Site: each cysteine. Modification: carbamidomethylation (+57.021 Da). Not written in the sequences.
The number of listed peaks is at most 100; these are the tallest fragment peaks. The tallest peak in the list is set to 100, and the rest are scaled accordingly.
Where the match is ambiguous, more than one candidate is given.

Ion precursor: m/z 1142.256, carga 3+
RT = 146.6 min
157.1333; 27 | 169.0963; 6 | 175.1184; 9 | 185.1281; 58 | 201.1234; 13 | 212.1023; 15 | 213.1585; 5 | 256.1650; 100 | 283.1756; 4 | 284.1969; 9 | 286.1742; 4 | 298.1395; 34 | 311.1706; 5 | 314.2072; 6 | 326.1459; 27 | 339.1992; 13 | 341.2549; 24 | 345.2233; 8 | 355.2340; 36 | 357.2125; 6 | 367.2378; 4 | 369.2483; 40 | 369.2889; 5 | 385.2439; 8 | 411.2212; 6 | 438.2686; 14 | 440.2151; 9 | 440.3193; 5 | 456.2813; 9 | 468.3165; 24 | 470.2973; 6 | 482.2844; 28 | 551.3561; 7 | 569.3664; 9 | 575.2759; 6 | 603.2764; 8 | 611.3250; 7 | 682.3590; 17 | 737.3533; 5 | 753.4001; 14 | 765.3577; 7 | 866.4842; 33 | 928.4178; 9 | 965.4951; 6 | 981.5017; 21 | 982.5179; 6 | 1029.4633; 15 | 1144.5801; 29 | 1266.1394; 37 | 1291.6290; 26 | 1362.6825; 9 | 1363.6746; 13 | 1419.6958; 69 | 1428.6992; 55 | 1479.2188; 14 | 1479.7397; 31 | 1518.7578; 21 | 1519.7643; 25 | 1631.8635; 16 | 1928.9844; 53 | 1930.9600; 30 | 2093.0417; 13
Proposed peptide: AIALVTPNNPGGVEYPAELVGAFYDLAAEHGLR [99%]
Modifications: none
Intensity explained: 83%
Bond coverage: 21 of 32
Protein: aspartate transaminase (SPO2144, Q5LRI4)
Protein positions: 166-198
Taxon: Ruegeria pomeroyi
Residues the ladder does not order: A1-I2, P7-N9, P10-Y15, P16-E18, G31-L32
Ion assignments:
175.1184: y1
345.2233: y3
482.2844: y4
611.3250: y5
682.3590: y6
753.4001: y7
866.4842: y8
981.5017: y9
1144.5801: y10
1291.6290: y11
1362.6825: y12
1419.6958: y13
1518.7578: y14
1631.8635: y15
1928.9844: y18
1266.1394: y24++
1428.6992: y27++
1479.2188: y28++
185.1281: b2
256.1650: b3
369.2483: b4
468.3165: b5
569.3664: b6
1519.7643: y29-H2O++
551.3561: b6-H2O
1479.7397: b15-NH3
157.1333: a2
341.2549: a4
440.3193: a5
169.0963: int PA
201.1234: int VT
212.1023: int PN
213.1585: int LV
284.1969: int ALV
298.1395: int PAE
311.1706: int PGGV
314.2072: int LVT
326.1459: int PNN
385.2439: int ALVT
411.2212: int PAEL
440.2151: int PGGVE
603.2764: int PGGVEY
1363.6746: y12 isotope

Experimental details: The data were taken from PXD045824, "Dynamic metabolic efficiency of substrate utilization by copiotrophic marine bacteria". Species listed for the study: Alteromonas macleodii and Ruegeria pomeroyi DSS-3. The sample: strain: DSS-3; material: cells; medium: acetate. The protease here was trypsin. Analysis was carried out on Orbitrap Fusion.